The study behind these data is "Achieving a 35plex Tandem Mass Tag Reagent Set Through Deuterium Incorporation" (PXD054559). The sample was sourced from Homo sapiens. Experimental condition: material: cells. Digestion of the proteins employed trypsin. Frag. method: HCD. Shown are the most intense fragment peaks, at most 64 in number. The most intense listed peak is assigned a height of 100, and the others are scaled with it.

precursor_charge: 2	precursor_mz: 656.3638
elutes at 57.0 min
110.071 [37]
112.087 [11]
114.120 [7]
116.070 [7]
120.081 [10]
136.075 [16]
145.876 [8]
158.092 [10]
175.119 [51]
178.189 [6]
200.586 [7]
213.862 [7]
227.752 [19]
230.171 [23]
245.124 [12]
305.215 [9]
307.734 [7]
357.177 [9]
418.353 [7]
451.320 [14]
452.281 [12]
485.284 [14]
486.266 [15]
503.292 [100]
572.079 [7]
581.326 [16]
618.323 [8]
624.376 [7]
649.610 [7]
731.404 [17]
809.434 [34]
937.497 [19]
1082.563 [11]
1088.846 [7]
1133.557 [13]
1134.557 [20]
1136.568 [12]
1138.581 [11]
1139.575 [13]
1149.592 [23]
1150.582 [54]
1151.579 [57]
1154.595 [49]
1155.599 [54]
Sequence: (tmtpro)-FEIDQLSR 99%
Elemental formula: C52[13C]7H95N13[15N]2O18; Calculated mass: 1310.7155 Da; Error: -1.9 ppm; Matched intensity: 40%; Cleavages seen: 6 of 7; Source protein: Kinesin-like protein KIF15 (KIF15, Q9NS87); Protein positions: 876-883; Species: Homo sapiens; Observed mass: 1310.713 Da
Assigned peaks:
112.087	immonium R-NH3
120.081	immonium F
158.092	y1-NH3
175.119	y1
245.124	y2-NH3
305.215	whole tag
357.177	int IDQ
452.281	b1
485.284	y4-H2O
486.266	y4-NH3
503.292	y4
581.326	b2
618.323	y5
731.404	y6
809.434	b4
937.497	b5